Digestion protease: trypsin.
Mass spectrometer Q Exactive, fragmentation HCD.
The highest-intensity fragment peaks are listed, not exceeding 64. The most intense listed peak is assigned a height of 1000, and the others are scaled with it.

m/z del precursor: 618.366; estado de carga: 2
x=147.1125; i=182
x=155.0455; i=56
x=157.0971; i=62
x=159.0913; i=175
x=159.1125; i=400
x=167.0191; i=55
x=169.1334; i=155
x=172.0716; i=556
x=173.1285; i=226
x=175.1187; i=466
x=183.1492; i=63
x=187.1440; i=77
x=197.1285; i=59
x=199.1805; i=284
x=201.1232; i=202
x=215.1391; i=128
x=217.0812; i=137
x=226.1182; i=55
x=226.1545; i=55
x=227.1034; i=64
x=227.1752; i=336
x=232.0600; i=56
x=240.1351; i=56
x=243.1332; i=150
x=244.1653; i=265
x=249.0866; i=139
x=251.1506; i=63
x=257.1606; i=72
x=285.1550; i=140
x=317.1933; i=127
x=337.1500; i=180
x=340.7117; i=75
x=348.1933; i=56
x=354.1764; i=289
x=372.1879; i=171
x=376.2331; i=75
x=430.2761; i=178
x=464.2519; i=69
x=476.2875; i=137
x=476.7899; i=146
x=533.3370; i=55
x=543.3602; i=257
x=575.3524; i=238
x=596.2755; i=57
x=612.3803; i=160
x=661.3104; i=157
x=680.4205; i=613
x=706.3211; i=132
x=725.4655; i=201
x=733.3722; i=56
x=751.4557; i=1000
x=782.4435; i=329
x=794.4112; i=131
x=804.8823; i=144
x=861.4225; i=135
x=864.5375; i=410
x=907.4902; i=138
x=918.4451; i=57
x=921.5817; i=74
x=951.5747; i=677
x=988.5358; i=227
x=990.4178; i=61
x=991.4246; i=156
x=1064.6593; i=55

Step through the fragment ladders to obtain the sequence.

Precursor m/z 618.366 at 2+ works out to 1234.717 Da neutral mass.

Reading the y ions from the C-terminus, with water plus a proton (19.018) as the start:
y1 175.1187: +156.1009 = R
y3 317.1933: +142.0746 = maybe A + A
y4 430.2761: +113.0828 = L/I
y5 543.3602: +113.0841 = L/I
y6 680.4205: +137.0603 = H
y7 751.4557: +71.0352 = A
y8 864.5375: +113.0818 = L/I
y9 951.5747: +87.0372 = S
y10 1064.6593: +113.0846 = L/I
Step from the last y ion to MH+: 171.07 = possibly G + N

b series, read from the N-terminus, beginning at a proton (1.007):
b2 172.0716: +171.0643 = possibly G + N
b3 285.1550: +113.0834 = L/I
b4 372.1879: +87.0329 = S

That gives [gap 171.0643]LSLAHLL[gap 142.0746]R; these steps do not settle the rest. Read L as L or I.

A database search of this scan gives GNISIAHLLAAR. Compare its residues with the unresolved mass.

171.0643 Da is GN, whose residues add up to 171.064.
142.0746 Da is AA, whose residues add up to 142.074.
The whole peptide comes to 1234.715 Da, against 1234.717 measured.

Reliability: high, 99%
Fragment ions: 175.1187 y1, 317.1933 y3, 430.2761 y4, 543.3602 y5, 680.4205 y6, 340.7117 y6^2+, 751.4557 y7, 376.2331 y7^2+, 864.5375 y8, 951.5747 y9, 476.2875 y9^2+, 1064.6593 y10, 172.0716 b2, 285.1550 b3, 372.1879 b4, 155.0455 b2-17, 354.1764 b4-18, 257.1606 a3, 173.1285 internal-IS-28, 199.1805 internal-LL-28, 201.1232 internal-IS, 227.1752 internal-LL, 251.1506 internal-HL, 476.7899 y9^2+ iso1